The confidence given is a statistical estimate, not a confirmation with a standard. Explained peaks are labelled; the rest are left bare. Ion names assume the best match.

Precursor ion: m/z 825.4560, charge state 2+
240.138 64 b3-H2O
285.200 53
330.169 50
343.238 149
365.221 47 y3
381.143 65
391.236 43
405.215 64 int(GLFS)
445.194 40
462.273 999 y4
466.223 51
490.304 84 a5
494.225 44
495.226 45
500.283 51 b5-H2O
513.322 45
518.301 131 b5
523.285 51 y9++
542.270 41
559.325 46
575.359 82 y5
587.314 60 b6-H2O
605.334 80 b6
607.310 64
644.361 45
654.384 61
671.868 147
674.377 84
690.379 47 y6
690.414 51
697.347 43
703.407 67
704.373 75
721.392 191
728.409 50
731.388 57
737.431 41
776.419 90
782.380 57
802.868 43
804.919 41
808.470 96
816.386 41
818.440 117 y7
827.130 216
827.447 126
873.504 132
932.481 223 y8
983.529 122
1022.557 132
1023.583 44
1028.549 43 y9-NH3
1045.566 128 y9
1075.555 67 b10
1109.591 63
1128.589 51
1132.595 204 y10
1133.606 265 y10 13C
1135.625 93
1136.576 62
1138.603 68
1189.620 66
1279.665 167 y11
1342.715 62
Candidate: VTGLFSLNQDIPAFK - almost certain
Calculated monoisotopic mass: 1648.8825 Da
Matched intensity: 48%
Bonds covered: 9 of 14
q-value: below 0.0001
Measured neutral mass: 1648.897 Da
Peptide ends: one end was not made by the enzyme
Residues the ladder does not order: V1-L4, A13-K15

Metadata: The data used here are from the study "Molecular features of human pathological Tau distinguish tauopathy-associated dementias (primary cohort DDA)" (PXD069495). Organism of origin: Homo sapiens. Digestion: trypsin. Source instrument: timsTOF Pro.